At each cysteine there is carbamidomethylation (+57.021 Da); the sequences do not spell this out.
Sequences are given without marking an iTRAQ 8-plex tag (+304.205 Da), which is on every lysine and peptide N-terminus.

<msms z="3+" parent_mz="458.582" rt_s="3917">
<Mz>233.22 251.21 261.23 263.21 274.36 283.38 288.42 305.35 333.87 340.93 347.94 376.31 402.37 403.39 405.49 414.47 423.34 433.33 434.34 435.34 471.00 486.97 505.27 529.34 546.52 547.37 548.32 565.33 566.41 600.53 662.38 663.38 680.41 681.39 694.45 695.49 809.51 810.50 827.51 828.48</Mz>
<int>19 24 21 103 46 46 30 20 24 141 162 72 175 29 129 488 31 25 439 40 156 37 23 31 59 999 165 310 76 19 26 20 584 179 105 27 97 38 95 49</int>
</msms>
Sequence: ELFDYNLR [firm]
Molecular formula: C56[13C]7H96N15[15N]O18; Bond coverage: 6 of 7; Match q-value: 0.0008; Protein match: E3 ubiquitin-protein ligase UBR4 (Ubr4, Q2TL32)
Ions assigned:
y4²⁺	283.38
y2	288.42
y5²⁺	340.93
b3²⁺	347.94
y3	402.37
y3+i	403.39
b4²⁺ or y6-H2O²⁺	405.49
y6²⁺	414.47
b1	434.34
b1+i	435.34
y7²⁺	471.00
b5²⁺	486.97
b2-H2O	529.34
b2	547.37
b2+i	548.32
y4	565.33
y4+i	566.41
y5-H2O	662.38
y5	680.41
y5+i	681.39
b3	694.45
b3+i	695.49
b4	809.51
y6	827.51
y6+i	828.48

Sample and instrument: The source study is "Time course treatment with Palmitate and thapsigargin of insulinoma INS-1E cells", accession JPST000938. The sample derives from Rattus rattus. The sample: material: INS-1E insulinoma cells; strain: INS-1E. For digestion, trypsin was used. The measurements used LTQ Orbitrap Velos as the mass spectrometer and CID for fragmentation. MS2 resolution: low (0.5 m/z tolerance).